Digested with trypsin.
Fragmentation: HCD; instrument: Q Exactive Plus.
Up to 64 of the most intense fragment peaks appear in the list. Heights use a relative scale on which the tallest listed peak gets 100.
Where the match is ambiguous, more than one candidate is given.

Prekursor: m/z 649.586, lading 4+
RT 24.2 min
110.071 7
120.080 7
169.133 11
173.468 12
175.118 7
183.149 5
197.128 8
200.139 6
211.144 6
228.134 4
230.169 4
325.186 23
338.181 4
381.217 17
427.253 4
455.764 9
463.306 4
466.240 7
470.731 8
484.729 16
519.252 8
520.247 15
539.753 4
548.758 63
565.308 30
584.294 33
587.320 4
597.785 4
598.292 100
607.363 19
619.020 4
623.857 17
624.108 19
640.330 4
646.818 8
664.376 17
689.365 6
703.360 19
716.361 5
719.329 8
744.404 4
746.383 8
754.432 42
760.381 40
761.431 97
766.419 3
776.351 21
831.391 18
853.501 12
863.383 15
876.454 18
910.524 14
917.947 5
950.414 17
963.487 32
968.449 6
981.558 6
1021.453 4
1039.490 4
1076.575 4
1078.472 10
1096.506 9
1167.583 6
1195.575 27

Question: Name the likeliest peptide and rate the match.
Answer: [+229.1629]-DLEEDHAGVPLNISDPVVQYR - firm

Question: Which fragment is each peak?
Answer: 175.118 [y1+ +R], 338.181 [y2+ +Y], 466.240 [y3+ +Q], 565.308 [y4+ +V], 664.376 [y5+ +V], 761.431 [y6+ +P], 381.217 [y6++], 876.454 [y7+ +D], 963.487 [y8+ +S], 1076.575 [y9+ +I], 587.320 [b3+ +[+229.1629]-DLE], 716.361 [b4+ +E], 831.391 [b5+ +D], 968.449 [b6+ +H], 484.729 [b6++], 1039.490 [b7+ +A], 520.247 [b7++], 1096.506 [b8+ +G], 548.758 [b8++], 1195.575 [b9+ +V], 598.292 [b9++], 646.818 [b10++ +P], 703.360 [b11++ +L], 760.381 [b12++ +N], 917.947 [b15++ +ISD], 744.404 [y6-NH3+], 539.753 [b8-H2O++], 1167.583 [a9+], 169.133 [int VP-CO], 183.149 [int PL-CO], 197.128 [int VP], 200.139 [int LN-CO], 211.144 [int PL], 228.134 [int LN], 325.186 [int PLN], 640.330 [int PLNISD], 110.071 [H immonium], 230.169 [cleaved tag]

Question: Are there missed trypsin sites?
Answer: No, none.